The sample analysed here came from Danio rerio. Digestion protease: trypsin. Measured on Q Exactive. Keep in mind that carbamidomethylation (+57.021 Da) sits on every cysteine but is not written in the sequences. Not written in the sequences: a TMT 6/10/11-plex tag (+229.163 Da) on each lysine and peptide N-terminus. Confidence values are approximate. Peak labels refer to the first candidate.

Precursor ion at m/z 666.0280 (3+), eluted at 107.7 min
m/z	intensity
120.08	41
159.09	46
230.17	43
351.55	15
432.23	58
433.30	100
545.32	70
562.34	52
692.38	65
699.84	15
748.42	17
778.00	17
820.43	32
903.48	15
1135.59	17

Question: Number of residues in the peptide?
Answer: Peptide length = 13 residues.

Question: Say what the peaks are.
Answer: 433.30 -> y2, 562.34 -> y3, 748.42 -> y4, 432.23 -> b2, 545.32 -> b3, 692.38 -> b4, 820.43 -> b5, 1135.59 -> b8, 903.48 -> b6-H2O, 120.08 -> immonium F, 159.09 -> immonium W, 230.17 -> whole tag

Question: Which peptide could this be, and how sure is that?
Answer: SDIFQTVDLWEGK
Certainty: 99%

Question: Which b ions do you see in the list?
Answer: b2, b3, b4, b5 and b8.

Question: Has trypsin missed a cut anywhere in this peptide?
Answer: No missed cleavages.

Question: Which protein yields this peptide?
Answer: Transgelin (tagln2, Q6TGT5), residues 107 to 119.